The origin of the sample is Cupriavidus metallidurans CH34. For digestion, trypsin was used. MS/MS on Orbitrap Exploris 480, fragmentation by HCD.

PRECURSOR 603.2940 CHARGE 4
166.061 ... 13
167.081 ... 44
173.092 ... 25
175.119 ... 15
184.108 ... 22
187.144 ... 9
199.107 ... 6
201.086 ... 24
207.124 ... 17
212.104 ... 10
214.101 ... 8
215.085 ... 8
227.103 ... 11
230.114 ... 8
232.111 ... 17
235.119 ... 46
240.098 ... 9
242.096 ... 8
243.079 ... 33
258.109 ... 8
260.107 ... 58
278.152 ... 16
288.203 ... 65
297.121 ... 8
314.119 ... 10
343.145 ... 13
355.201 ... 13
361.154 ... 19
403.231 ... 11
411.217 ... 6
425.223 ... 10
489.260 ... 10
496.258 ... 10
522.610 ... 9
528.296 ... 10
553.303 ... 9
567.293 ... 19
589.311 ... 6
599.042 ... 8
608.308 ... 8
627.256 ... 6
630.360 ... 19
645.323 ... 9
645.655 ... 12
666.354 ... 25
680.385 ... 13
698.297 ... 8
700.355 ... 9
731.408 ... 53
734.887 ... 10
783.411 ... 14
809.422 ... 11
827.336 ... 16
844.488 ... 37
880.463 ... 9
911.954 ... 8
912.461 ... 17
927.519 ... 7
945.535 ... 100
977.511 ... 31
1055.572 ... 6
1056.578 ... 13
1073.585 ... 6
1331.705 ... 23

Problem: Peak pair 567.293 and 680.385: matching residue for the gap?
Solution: A gap of 113.092 fits leucine or isoleucine (L/I), residue mass 113.084.

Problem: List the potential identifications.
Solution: QMAEQGAEPHPEKPAELAAFMK (99%)

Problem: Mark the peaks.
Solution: a2+ = 232.111, GAE-H2O internal = 240.098, b2-H2O+ = 242.096, b2-NH3+ = 243.079, GAE internal = 258.109, b2+ = 260.107, y2+ = 278.152, b3-NH3+ = 314.119, PEK internal = 355.201, y3+ = 425.223, y9++ = 489.260, y4+ = 496.258, y14+++ = 522.610, y10++ = 553.303, y5+ = 567.293, y16+++ = 589.311, precursor-NH3++++ = 599.042, y17+++ = 608.308, b6-H2O+ = 627.256, y12++ = 666.354, y6+ = 680.385, b7-H2O+ = 698.297, y13++ = 734.887, y14++ = 783.411, y7+ = 809.422, b8-H2O+ = 827.336, y8+ = 880.463, y17++ = 911.954, y17++ 13C = 912.461, y9+ = 977.511, y12+ = 1331.705
Another precursor seems to contribute: MQTLTNIDLR (2+), giving y1+ = 175.119, y2+ = 288.203, b3+ = 361.154, y3+ = 403.231, y5+ = 630.360, y6+ = 731.408, y7+ = 844.488, y8+ = 945.535